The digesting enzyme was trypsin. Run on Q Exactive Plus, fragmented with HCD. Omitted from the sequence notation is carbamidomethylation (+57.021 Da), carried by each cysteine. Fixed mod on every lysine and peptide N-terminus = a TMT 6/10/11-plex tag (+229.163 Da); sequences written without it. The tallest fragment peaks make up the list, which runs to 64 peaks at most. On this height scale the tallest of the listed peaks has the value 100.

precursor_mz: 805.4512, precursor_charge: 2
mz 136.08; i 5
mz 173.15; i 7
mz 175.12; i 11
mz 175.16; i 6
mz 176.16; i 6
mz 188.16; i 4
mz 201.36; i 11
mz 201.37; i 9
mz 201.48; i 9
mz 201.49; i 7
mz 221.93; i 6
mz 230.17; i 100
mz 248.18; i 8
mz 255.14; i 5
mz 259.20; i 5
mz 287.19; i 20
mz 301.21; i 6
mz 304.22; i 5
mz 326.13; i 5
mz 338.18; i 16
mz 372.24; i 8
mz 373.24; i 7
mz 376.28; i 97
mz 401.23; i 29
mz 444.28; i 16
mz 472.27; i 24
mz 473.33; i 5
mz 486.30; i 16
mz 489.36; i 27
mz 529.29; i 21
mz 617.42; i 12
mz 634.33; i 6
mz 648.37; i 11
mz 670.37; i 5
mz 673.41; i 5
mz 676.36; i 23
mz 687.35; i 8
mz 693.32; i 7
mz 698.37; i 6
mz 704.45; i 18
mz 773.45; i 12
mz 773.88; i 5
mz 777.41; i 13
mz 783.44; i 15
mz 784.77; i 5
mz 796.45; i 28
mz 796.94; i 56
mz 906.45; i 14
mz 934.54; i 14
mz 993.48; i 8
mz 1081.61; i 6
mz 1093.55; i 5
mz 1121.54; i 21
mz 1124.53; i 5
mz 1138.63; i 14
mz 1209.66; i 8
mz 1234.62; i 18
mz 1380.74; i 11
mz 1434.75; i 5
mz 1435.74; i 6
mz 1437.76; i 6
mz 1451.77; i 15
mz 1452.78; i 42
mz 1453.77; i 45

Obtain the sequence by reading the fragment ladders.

The precursor, m/z 805.4512 with charge state 2+, has neutral mass 1608.888 Da.

The y ions, taken from the C-terminus, build up from water plus a proton (19.018):
y1 376.28: +357.26 = K(+229.16)
y2 489.36: +113.08 = L/I
y3 617.42: +128.06 = Q
y4 704.45: +87.03 = S
y6 934.54: +230.09 = maybe E + T, or M + V; order not shown
y7 1081.61: +147.07 = F
y8 1138.63: +57.02 = G
y9 1209.66: +71.03 = A
The last y ion falls 400.24 short of MH+, which corresponds to maybe G + N, after taking off the terminal +229.16; order not shown

b series, N-terminal residue first, counted from a proton (1.007):
b1 287.19: +286.18 = G with the terminal +229.16
b2 401.23: +114.04 = N
b3 472.27: +71.04 = A
b4 529.29: +57.02 = G
b5 676.36: +147.07 = F
b7 906.45: +230.09 = maybe E + T, or M + V; order not shown
b8 993.48: +87.03 = S
b9 1121.54: +128.06 = Q
b10 1234.62: +113.08 = L/I
Taking water and the last b ion from MH+ leaves 357.26 = K(+229.16)

These singly charged ions give only part of the sequence: GNAGF[230.09]SQLK. L = Leu or Ile.

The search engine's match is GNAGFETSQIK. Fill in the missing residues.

ET accounts for the 230.09 gap (calc. 230.090).
Total: 1608.888 Da calculated, 1608.888 Da from the precursor.

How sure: 98%
Annotation:
230.17 → cleaved tag
376.28 → y1
796.94 → precursor-NH3++
401.23 → b2
796.45 → precursor-H2O++
489.36 → y2
472.27 → b3
676.36 → b5
529.29 → b4
1121.54 → b9
287.19 → b1
704.45 → y4
1234.62 → b10
444.28 → a3
934.54 → y6
906.45 → b7
1138.63 → y8
617.42 → y3
648.37 → a5
1209.66 → y9
993.48 → b8
373.24 → a2
1081.61 → y7
259.20 → a1
1093.55 → a9